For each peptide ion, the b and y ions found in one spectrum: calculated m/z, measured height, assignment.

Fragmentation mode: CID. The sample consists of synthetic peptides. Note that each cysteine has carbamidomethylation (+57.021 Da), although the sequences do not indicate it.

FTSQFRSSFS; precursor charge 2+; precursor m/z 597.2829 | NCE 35
249.123 | 302 = b2
253.118 | 198 = y2
292.145 | 3 = y5++
336.155 | 12 = b3
340.150 | 20 = y3
384.195 | 9 = b6++
427.182 | 89 = y4
464.214 | 699 = b4
471.227 | 58 = b8++
473.225 | 246 = y8++
523.749 | 117 = y9++
544.762 | 968 = b9++
583.283 | 314 = y5
611.282 | 55 = b5
730.352 | 478 = y6
767.383 | 292 = b6
854.416 | 104 = b7
858.410 | 177 = y7
941.448 | 413 = b8
945.442 | 999 = y8
1046.490 | 68 = y9
1088.516 | 61 = b9

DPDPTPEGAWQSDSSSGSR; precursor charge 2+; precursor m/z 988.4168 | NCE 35
319.172 | 16 = y3
328.114 | 49 = b3
406.204 | 29 = y4
425.167 | 29 = b4
493.237 | 46 = y5
526.214 | 196 = b5
548.736 | 1 = y10++
580.269 | 213 = y6
584.255 | 1 = y11++
623.267 | 1 = b6
677.287 | 8 = y13++
695.295 | 76 = y7
725.813 | 621 = y14++
752.310 | 84 = b7
776.337 | 71 = y15++
782.328 | 252 = y8
809.331 | 25 = b8
824.864 | 999 = y16++
880.368 | 147 = b9
882.377 | 337 = y17++
910.386 | 197 = y9
930.903 | 132 = y18++
1066.448 | 98 = b10
1096.465 | 320 = y10
1167.503 | 75 = y11
1194.506 | 108 = b11
1224.524 | 295 = y12
1281.538 | 27 = b12
1353.567 | 30 = y13
1396.565 | 80 = b13
1450.619 | 791 = y14
1483.597 | 16 = b14
1551.667 | 37 = y15
1570.629 | 15 = b15
1648.720 | 85 = y16
1657.661 | 16 = b16
1714.683 | 2 = b17
1763.747 | 12 = y17
1801.715 | 7 = b18

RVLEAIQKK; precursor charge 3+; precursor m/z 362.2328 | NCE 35
138.108 | 1 = y2++
147.113 | 58 = y1
185.134 | 37 = b3++
202.137 | 16 = y3++
249.655 | 45 = b4++
256.177 | 97 = b2
258.679 | 154 = y4++
275.208 | 55 = y2
285.174 | 27 = b5++
294.197 | 999 = y5++
358.719 | 1 = y6++
369.261 | 245 = b3
403.266 | 354 = y3
405.745 | 6 = b7++
415.261 | 8 = y7++
464.795 | 12 = y8++
469.793 | 58 = b8++
498.303 | 701 = b4
516.350 | 200 = y4
569.341 | 480 = b5
587.388 | 145 = y5
682.425 | 47 = b6
716.430 | 19 = y6
810.483 | 23 = b7
829.514 | 2 = y7
938.578 | 1 = b8

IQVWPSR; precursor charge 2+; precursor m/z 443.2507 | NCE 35
175.119 | 4 = y1
242.150 | 525 = b2
262.151 | 5 = y2
273.145 | 2 = y4++
341.218 | 231 = b3
359.204 | 171 = y3
386.709 | 67 = y6++
527.298 | 81 = b4
545.283 | 394 = y4
624.350 | 3 = b5
644.352 | 999 = y5
711.382 | 3 = b6
772.410 | 21 = y6